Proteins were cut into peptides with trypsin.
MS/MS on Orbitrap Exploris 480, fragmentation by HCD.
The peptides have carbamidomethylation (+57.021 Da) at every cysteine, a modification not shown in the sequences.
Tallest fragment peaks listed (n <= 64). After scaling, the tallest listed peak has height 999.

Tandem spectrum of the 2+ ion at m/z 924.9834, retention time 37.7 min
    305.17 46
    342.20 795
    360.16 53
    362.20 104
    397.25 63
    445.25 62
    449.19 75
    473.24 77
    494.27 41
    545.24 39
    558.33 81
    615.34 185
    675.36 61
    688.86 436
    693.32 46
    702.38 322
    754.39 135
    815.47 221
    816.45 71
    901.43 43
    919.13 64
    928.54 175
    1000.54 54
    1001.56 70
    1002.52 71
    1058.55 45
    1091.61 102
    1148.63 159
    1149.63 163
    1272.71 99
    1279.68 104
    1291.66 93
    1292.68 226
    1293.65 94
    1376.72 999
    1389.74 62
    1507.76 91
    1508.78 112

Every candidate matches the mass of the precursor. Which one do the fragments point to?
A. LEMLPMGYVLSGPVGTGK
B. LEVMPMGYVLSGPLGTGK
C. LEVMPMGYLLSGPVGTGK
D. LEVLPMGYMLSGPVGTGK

Answer: C (LEVMPMGYLLSGPVGTGK).

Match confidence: 0.99
Matched peaks: y14 at 1376.72, b3 at 342.20, y14 2+ at 688.86, y8 at 702.38, y9 at 815.47, y7 at 615.34, y10 at 928.54, y12 M+1 at 1149.63, y12 at 1148.63, y15 2+ at 754.39, y15 M+1 at 1508.78, y4 at 362.20, y13 at 1279.68, y11 at 1091.61, b12 at 1291.66, y15 at 1507.76, y6 at 558.33, b4 at 473.24, internal PMGY at 449.19, a4 at 445.25, internal PMGYLL at 675.36, internal EVM at 360.16